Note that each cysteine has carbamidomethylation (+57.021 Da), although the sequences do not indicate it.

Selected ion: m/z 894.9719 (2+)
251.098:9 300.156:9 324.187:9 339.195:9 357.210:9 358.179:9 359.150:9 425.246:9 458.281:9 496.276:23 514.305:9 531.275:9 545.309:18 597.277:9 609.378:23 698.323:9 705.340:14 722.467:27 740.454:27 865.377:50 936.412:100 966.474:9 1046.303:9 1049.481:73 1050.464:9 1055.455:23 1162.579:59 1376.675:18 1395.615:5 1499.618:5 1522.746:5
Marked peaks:
- b3, 300.16
- y4, 458.28
- b5-H2O, 496.28
- b5, 514.31
- y5, 545.31
- b6-H2O, 609.38
- y6, 705.34
- b7-H2O, 722.47
- b7, 740.45
- y7, 865.38
- y8, 936.41
- y9, 1049.48
- y10, 1162.58
- y12, 1376.68
Call: ALDITLLLACCSPSVR (almost certain)
Mods: only the fixed ones
Elemental formula: C76H133N21O24S2
Calculated mass: 1787.9274 Da
Mass error: +1.0 ppm
Backbone bonds with an ion: 10 of 15
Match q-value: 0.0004

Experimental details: Digested with trypsin.